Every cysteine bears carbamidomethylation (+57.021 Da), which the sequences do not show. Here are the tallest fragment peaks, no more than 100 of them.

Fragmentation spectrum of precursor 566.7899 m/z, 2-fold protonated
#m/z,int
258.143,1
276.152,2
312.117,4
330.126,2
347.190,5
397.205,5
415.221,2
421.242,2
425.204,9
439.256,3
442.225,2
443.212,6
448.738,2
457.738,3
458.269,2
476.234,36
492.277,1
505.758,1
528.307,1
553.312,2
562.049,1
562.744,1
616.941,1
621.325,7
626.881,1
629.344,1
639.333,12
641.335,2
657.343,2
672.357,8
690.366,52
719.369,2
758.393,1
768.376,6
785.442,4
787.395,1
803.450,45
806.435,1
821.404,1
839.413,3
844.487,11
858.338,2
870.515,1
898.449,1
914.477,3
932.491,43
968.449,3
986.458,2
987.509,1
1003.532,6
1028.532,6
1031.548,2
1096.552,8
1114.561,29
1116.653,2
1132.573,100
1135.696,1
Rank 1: EAELK[hydroxyisobutyryl]EAEK
Probability: 0.90
Other candidates: -
Theoretical neutral mass: 1131.5659 Da; Neutral mass: 1131.565 Da; Order not fixed by the main ion series: none
Fragment assignments:
- 258.14: y2-H2O
- 276.15: y2
- 312.12: b3-H2O
- 330.13: b3
- 347.19: y3
- 425.20: b4-H2O
- 443.21: b4
- 457.74: y7-H2O²⁺
- 476.23: y4
- 629.34: a5
- 639.33: b5-H2O
- 657.34: b5
- 672.36: y5-H2O
- 690.37: y5
- 768.38: b6-H2O
- 785.44: y6-H2O
- 803.45: y6
- 839.41: b7-H2O
- 914.48: y7-H2O
- 932.49: y7
- 968.45: b8-H2O
- 986.46: b8
- 1003.53: y8
- 1132.57: prec

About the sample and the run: The sample was taken from Mus musculus. Sample details: material: kidney. The digest was prepared with trypsin. Run on timsTOF Pro. Multiply charged fragments may be listed at their singly charged m/z, since the data were charge-deconvoluted.